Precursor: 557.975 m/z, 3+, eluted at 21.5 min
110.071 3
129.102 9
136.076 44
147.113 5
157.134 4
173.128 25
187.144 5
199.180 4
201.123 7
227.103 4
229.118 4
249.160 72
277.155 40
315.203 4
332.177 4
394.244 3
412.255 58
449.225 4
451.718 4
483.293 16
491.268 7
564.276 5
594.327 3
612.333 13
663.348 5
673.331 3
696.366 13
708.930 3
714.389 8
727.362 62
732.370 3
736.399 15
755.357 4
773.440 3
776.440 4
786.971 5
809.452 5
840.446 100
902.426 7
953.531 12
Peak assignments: [(147.113, "y1"), (696.366, "y6"), (809.452, "y7"), (736.399, "y13++"), (491.268, "y13+++"), (201.123, "b2"), (663.348, "b12++"), (129.102, "y1-H2O"), (173.128, "a2"), (110.071, "imm H")]
Likeliest peptide: TVPEVTHVLPHDSLK, probability 90%
PTMs: none | Elemental formula: C75H122N20O23 | Calculated monoisotopic mass: 1670.8992 Da | Matched intensity: 16% | Backbone bonds with an ion: 5 of 14 | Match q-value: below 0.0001 | From protein: Lipid A biosynthesis acyltransferase (Amuc_1541, B2ULH5) | Protein's organism: Akkermansia muciniphila | Precursor neutral mass: 1670.903 Da | Order taken from the database: T1-V2, P3-V8, P10-D12, S13-L14
Probable co-eluting peptide: YLIDEAPPAK, 2+, precursor 558.80. Ions: b2 277.155, y3 315.203, y4 412.255, y5 483.293, y6 612.333, y7 727.362, y8 840.446, y9 953.531

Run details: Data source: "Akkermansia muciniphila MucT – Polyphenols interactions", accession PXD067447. Organism: Akkermansia muciniphila ATCC BAA-835. Experimental condition: strain: MucT (ATCC BAA-835); material: cells; medium: basal medium; treatment: vehicle control; time: 21 h. Digestion was done with trypsin. Fragmentation: HCD; instrument: Orbitrap Exploris 480.